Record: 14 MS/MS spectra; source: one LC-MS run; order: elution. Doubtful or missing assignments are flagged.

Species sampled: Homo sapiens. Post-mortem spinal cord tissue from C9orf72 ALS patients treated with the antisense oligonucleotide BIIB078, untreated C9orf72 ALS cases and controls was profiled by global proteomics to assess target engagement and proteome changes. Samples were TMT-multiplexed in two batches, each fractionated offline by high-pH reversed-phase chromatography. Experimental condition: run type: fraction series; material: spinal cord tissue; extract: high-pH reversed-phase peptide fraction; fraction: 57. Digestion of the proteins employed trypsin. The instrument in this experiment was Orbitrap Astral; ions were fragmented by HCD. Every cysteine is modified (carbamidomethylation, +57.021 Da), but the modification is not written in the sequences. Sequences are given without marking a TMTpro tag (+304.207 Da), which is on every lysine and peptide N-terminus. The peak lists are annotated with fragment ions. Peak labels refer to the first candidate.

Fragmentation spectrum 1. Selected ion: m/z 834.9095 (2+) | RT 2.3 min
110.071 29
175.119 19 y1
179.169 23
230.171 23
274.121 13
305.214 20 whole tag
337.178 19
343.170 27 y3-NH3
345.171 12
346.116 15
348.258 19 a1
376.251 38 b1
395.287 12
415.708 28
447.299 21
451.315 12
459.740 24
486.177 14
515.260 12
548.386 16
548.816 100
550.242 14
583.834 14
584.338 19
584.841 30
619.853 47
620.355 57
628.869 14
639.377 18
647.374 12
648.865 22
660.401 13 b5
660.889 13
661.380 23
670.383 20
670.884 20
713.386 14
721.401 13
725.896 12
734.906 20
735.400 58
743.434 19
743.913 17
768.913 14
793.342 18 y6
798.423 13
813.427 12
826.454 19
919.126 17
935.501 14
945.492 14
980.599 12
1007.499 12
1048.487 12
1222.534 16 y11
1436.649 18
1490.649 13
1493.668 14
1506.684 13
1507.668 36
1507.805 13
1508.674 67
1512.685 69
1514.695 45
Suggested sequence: AAGGVSECICNAR
How sure: highly likely, 90%
PTMs: only the fixed ones
From protein: Protein crumbs homolog 2 (CRB2, Q5IJ48)

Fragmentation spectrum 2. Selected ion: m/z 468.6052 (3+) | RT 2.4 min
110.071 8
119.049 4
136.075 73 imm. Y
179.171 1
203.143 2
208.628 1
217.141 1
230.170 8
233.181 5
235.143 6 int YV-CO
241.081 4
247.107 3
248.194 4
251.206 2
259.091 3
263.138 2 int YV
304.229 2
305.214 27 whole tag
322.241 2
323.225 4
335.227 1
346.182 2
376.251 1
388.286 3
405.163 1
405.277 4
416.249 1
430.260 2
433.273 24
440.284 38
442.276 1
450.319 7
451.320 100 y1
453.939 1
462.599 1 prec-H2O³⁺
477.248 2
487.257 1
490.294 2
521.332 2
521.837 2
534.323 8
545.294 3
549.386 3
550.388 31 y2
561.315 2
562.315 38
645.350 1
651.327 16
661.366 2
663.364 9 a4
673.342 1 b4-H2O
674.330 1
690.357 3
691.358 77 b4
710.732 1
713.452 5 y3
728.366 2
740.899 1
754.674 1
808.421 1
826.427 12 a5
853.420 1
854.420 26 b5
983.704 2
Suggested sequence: DPSSYVK
How sure: less likely, 30%

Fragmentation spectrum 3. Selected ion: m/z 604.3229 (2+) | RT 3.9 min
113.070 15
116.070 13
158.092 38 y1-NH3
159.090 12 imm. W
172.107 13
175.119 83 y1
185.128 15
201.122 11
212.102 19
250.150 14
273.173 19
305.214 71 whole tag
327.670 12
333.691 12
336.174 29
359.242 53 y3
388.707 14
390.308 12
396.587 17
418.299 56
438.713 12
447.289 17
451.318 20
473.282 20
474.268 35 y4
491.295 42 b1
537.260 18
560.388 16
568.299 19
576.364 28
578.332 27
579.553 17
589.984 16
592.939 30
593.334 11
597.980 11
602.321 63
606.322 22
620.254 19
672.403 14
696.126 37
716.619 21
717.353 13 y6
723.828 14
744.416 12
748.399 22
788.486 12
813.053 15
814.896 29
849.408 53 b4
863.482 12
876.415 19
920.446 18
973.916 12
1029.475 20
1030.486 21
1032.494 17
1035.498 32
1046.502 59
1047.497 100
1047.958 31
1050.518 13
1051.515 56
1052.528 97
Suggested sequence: WQDDLAR
How sure: less likely, 25%

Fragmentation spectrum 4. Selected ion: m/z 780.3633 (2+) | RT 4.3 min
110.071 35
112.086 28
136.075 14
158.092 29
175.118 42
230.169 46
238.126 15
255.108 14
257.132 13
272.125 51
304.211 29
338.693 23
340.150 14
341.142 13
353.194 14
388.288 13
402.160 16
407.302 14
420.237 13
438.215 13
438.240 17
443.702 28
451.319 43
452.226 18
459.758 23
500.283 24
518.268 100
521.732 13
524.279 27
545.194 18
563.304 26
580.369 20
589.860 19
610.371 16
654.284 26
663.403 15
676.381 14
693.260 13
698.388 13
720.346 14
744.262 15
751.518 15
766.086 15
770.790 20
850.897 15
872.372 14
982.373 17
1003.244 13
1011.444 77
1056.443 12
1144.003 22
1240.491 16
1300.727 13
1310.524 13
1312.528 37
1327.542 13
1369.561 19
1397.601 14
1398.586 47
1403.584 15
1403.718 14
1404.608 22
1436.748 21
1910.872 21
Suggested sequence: no peptide assigned

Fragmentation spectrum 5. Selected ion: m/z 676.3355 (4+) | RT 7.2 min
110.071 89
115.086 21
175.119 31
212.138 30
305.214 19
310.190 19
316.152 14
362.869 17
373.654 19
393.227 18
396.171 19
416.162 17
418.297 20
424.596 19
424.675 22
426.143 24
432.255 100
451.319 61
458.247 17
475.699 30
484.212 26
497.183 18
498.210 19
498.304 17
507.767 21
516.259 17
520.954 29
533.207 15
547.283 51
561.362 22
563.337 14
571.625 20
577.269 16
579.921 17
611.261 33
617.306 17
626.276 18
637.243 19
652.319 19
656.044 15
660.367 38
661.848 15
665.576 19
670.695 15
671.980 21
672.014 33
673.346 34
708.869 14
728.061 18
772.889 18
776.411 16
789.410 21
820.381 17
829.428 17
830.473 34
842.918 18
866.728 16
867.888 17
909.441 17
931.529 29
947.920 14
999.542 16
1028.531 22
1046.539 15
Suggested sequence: unidentified

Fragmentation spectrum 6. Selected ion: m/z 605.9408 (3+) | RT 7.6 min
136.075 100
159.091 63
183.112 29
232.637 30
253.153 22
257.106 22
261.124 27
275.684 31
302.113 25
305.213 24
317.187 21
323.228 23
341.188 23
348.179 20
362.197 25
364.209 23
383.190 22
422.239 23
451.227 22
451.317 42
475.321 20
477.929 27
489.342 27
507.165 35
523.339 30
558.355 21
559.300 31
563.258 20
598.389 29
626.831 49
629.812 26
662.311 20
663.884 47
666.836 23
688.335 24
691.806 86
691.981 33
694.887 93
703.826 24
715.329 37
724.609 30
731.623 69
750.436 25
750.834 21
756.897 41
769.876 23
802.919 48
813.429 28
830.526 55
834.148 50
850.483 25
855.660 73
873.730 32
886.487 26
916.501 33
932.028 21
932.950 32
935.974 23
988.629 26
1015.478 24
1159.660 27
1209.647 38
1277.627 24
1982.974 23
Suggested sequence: no peptide assigned

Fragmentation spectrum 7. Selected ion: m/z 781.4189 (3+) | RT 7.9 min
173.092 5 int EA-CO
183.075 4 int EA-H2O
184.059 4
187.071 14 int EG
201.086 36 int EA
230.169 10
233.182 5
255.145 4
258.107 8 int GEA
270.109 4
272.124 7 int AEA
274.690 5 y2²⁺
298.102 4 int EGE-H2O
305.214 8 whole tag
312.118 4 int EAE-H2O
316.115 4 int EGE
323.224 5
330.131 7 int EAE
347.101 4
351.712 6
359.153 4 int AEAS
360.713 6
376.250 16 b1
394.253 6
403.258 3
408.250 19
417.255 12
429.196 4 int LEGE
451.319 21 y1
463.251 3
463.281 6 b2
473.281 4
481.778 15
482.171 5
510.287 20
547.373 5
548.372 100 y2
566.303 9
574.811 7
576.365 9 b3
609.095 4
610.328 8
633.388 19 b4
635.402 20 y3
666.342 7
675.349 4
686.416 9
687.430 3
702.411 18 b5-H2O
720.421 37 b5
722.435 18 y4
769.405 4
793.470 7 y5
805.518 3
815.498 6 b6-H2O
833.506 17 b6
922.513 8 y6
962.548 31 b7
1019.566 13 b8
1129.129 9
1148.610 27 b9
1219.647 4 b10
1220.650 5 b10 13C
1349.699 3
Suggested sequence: ASLGSLEGEAEAEASSPK via the M+1 peak
How sure: highly likely, 90%
PTMs: only the fixed ones

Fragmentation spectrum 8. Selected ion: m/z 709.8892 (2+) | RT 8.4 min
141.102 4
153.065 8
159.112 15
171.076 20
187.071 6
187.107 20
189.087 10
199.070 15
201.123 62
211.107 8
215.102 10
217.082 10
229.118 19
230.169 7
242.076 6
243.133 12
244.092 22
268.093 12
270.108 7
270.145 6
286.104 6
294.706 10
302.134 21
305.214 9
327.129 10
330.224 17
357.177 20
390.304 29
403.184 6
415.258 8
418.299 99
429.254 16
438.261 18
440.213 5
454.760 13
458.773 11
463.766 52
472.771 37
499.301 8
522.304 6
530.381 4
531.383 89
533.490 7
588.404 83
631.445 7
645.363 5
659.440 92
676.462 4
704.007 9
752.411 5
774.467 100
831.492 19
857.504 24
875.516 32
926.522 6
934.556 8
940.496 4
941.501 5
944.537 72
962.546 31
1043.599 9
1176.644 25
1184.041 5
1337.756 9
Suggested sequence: none found

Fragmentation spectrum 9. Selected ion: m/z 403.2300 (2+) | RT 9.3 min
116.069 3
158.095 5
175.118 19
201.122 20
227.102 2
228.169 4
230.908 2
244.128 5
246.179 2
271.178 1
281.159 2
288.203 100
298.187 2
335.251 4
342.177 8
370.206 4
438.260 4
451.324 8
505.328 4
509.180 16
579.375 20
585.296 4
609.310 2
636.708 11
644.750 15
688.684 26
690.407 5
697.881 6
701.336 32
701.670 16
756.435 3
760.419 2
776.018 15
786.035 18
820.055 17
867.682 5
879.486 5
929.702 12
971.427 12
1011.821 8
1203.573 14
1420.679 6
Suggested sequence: unassigned

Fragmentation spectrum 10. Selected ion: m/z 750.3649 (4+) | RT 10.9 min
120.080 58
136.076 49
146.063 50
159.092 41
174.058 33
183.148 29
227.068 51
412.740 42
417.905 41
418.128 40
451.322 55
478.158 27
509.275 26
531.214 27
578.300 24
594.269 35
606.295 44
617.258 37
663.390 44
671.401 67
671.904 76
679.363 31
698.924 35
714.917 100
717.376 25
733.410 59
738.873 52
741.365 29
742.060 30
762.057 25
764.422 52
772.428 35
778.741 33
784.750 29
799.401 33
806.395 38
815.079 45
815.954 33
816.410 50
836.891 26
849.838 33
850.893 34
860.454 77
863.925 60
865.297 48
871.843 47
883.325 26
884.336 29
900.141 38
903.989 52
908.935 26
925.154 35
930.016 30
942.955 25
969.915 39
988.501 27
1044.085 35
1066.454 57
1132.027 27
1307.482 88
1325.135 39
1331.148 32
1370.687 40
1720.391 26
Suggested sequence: unassigned

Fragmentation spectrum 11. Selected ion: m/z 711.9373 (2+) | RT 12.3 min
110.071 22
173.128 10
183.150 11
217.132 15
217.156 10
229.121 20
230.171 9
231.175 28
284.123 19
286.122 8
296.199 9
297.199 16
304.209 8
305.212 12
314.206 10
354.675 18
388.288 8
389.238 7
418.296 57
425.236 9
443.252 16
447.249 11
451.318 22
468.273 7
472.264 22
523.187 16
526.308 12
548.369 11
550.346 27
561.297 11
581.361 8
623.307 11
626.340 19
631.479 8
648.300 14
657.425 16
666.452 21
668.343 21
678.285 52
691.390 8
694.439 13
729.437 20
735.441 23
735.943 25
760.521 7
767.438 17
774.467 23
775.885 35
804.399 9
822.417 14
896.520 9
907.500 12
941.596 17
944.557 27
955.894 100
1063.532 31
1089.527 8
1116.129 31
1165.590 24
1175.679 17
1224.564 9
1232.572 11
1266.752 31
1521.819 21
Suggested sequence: no reliable match

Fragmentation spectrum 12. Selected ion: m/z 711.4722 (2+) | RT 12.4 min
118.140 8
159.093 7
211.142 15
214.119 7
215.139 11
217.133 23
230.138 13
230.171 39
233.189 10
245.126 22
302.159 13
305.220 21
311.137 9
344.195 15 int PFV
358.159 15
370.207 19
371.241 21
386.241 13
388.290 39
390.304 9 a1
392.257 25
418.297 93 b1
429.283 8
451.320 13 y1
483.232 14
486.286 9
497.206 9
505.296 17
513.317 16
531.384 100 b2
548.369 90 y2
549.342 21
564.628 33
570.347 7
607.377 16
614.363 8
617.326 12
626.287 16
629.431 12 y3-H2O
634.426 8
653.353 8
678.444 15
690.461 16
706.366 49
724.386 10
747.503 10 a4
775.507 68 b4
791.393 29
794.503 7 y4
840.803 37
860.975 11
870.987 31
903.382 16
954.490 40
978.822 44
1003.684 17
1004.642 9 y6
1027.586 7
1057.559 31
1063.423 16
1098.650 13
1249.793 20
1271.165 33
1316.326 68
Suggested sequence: LIPFVPK
How sure: more likely than not, 75%

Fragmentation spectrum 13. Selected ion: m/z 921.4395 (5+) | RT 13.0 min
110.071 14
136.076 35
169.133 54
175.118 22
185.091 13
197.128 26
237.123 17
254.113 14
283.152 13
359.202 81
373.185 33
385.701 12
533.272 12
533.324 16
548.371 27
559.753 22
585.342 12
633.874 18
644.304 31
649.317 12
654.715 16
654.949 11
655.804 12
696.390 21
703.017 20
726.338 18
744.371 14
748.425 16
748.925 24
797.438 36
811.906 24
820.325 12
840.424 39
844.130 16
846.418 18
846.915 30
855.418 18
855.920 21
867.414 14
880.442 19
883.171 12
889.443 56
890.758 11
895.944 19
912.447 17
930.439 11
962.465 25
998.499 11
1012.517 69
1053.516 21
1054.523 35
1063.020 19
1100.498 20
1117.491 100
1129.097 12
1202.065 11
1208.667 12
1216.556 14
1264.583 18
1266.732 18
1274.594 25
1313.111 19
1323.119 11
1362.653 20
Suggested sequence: none found

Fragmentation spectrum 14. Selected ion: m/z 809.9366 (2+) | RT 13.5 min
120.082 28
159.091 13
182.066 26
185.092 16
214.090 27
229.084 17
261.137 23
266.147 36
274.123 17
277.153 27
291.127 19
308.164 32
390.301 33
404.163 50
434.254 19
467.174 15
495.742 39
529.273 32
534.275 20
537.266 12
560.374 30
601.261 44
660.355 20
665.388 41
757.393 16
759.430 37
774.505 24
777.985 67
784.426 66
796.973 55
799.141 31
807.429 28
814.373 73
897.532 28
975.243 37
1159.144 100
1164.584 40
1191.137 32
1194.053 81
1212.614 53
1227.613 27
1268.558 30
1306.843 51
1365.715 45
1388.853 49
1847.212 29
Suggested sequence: no peptide assigned